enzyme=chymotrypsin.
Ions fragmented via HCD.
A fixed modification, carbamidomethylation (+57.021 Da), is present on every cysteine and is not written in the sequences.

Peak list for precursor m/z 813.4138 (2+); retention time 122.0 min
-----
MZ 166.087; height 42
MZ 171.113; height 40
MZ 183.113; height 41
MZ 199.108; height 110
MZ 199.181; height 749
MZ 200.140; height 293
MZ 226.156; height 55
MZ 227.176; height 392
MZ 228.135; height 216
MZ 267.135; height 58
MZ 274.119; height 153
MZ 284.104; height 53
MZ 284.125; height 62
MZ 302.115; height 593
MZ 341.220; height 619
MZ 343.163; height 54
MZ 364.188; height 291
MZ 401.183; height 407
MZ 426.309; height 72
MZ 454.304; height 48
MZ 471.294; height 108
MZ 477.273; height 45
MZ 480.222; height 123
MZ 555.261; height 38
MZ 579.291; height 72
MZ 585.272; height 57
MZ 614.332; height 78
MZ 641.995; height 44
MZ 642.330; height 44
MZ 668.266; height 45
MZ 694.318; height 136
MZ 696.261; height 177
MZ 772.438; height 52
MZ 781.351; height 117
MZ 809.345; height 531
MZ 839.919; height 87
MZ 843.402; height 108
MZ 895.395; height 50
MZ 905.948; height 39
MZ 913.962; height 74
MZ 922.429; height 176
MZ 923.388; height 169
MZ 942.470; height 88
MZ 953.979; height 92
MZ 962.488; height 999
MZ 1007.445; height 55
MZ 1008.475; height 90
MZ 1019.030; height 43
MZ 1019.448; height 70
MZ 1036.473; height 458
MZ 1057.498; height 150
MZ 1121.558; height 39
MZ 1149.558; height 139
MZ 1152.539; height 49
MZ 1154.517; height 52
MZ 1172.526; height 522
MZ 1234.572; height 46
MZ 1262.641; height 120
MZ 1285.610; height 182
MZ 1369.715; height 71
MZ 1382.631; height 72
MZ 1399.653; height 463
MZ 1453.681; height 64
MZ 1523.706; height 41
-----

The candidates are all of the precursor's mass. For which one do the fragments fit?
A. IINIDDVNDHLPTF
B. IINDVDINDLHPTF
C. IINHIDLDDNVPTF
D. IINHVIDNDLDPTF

Best fit: A

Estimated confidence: high
Annotation:
* 166.087 = y1
* 199.181 = a2
* 227.176 = b2
* 267.135 = y2
* 341.220 = b3
* 343.163 = internal NID
* 364.188 = y3
* 426.309 = a4
* 454.304 = b4
* 477.273 = y4
* 480.222 = internal NDHL
* 614.332 = y5
* 843.402 = y7
* 942.470 = y8
* 1057.498 = y9
* 1121.558 = a10
* 1149.558 = b10
* 1154.517 = y10-H2O
* 1172.526 = y10
* 1262.641 = b11
* 1285.610 = y11
* 1382.631 = y12-NH3
* 1399.653 = y12